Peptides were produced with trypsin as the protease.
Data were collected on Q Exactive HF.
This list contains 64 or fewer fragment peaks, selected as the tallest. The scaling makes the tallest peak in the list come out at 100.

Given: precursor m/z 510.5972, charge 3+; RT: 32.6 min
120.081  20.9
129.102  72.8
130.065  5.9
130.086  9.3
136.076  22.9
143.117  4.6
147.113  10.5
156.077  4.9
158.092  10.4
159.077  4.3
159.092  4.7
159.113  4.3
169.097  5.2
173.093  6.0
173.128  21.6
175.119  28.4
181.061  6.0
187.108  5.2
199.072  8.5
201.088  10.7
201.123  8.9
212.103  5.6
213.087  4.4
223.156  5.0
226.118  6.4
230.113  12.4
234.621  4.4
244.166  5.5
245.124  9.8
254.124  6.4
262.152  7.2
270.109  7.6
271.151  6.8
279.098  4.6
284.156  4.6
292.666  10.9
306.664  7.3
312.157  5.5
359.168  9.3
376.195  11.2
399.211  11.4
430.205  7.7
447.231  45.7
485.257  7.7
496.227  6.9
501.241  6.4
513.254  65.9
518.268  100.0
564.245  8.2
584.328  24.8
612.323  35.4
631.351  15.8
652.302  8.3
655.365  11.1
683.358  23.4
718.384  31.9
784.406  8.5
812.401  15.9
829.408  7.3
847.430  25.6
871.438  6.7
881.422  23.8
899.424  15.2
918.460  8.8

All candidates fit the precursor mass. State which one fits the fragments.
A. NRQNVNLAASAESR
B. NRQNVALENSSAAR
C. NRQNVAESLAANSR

Selected: C, NRQNVAESLAANSR. Tally of matched b and y ions: 8 for A, 9 for B and 16 for C.

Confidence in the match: 99%
What each peak is:
518.268 → y5+
513.254 → b4+
447.231 → y4+
612.323 → b5+
718.384 → y7+
175.119 → y1+
847.430 → y8+
584.328 → a5+
881.422 → b8-H2O+
683.358 → b6+
173.128 → int(SL-CO)
812.401 → b7+
631.351 → y6+
399.211 → b3+
376.195 → y3+
655.365 → a6+
201.088 → int(AE)
158.092 → y1-NH3+
245.124 → y2-NH3+
359.168 → y3-NH3+
201.123 → int(SL)
918.460 → y9+
784.406 → a7+
485.257 → a4+
430.205 → y4-NH3+
306.664 → b5++
262.152 → y2+
496.227 → b4-NH3+
271.151 → b2+
501.241 → y5-NH3+
254.124 → b2-NH3+
173.093 → int(AE-CO)